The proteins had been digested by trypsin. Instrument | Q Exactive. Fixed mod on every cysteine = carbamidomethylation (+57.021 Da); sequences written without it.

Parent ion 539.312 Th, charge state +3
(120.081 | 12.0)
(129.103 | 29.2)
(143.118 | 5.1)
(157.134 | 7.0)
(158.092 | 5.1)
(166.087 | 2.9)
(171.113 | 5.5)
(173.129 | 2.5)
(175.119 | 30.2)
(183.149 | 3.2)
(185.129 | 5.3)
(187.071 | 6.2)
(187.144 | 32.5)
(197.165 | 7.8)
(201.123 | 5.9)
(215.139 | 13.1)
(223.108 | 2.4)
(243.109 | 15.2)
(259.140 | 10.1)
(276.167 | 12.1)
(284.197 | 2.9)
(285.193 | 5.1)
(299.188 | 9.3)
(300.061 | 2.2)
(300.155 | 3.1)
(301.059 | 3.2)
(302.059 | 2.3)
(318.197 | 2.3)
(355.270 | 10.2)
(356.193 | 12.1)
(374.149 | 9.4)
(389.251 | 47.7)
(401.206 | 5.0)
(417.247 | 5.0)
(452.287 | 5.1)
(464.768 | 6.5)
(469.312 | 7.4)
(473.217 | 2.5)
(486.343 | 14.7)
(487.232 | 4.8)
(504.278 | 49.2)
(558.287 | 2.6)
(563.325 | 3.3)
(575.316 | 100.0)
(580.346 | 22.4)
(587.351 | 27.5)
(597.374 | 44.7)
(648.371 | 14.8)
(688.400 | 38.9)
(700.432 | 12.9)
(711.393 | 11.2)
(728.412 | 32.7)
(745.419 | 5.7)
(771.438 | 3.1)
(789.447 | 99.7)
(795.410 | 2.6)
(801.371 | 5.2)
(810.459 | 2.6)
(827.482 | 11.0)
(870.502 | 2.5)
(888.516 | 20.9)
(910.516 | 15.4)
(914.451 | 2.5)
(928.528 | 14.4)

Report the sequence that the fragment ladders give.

Charge 3+ and m/z 539.312 put the neutral mass of the precursor at 1614.914 Da.

The y ions, taken from the C-terminus, build up from water plus a proton (19.018):
y1 175.119: +156.101 = R
y2 276.167: +101.048 = T
y3 389.251: +113.084 = L/I
y4 504.278: +115.027 = D
y5 575.316: +71.038 = A
y6 688.400: +113.084 = L/I
y7 789.447: +101.047 = T
y8 888.516: +99.069 = V
Final y -> MH+: 727.41 = residues left unassigned

Here is the b series, read from the N-terminus and starting from a proton (1.007):
b? 355.270: +354.263 = residues left unassigned
b? 469.312: +114.042 = N
b? 597.374: +128.062 = Q
b? 728.412: +131.038 = M
b? 827.482: +99.070 = V
b? 928.528: +101.046 = T

From these steps alone: [gap 354.263]NQMVTLADLTR. Leu and Ile weigh the same, so both are written L.

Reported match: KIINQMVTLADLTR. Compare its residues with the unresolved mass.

354.263 = KII (calculated 354.263)
The peptide's calculated mass is 1614.913 Da.

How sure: very high, 99%
Ions assigned: 175.119 is y1; 276.167 is y2; 389.251 is y3; 504.278 is y4; 575.316 is y5; 688.400 is y6; 789.447 is y7; 888.516 is y8; 355.270 is b3; 469.312 is b4; 597.374 is b5; 299.188 is b5++; 728.412 is b6; 827.482 is b7; 928.528 is b8; 464.768 is b8++; 158.092 is y1-NH3; 259.140 is y2-NH3; 558.287 is y5-NH3; 771.438 is y7-H2O; 870.502 is y8-H2O; 452.287 is b4-NH3; 580.346 is b5-NH3; 711.393 is b6-NH3; 356.193 is b6-NH3++; 810.459 is b7-NH3; 910.516 is b8-H2O; 157.134 is internal LA-CO; 173.129 is internal VT-CO; 185.129 is internal LA; 187.071 is internal AD; 187.144 is internal TL-CO; 201.123 is internal VT; 215.139 is internal TL; 243.109 is internal NQ; 300.155 is internal LAD; 374.149 is internal NQM; 401.206 is internal TLAD; 473.217 is internal NQMV; 487.232 is internal INQM